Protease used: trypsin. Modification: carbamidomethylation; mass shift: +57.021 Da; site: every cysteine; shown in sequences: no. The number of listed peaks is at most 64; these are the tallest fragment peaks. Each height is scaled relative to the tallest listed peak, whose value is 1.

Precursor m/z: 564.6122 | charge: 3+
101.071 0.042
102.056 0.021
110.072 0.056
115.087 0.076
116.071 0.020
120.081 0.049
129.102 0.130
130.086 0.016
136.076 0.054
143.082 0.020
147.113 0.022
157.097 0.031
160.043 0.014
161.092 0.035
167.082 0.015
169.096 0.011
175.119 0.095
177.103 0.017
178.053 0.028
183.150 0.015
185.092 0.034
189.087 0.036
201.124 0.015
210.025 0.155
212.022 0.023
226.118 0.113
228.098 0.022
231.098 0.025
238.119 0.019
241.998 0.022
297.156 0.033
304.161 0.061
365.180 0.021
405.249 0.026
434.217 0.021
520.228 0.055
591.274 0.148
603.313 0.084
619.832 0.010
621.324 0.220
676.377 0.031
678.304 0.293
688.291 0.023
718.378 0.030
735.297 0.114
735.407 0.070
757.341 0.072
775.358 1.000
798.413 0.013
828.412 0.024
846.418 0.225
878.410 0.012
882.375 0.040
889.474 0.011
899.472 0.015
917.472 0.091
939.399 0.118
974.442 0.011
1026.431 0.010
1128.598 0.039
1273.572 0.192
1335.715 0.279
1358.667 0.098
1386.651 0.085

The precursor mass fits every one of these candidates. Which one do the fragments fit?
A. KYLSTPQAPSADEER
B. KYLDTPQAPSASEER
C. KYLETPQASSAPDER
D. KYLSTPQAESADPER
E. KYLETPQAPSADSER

B, peptide KYLDTPQAPSASEER.

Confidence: confident
What each peak is: Q immonium 101.071 | E immonium 102.056 | Y immonium 136.076 | int PS-CO 157.097 | int PS-H2O 167.082 | int AP 169.096 | y1+ 175.119 | int PS 185.092 | int PQ 226.118 | int PQA 297.156 | y2+ 304.161 | b3+ 405.249 | y5+ 591.274 | b5-H2O+ 603.313 | b5+ 621.324 | y6+ 678.304 | b6+ 718.378 | y7-H2O+ 757.341 | y7+ 775.358 | precursor++ 846.418 | a8+ 889.474 | b8+ 917.472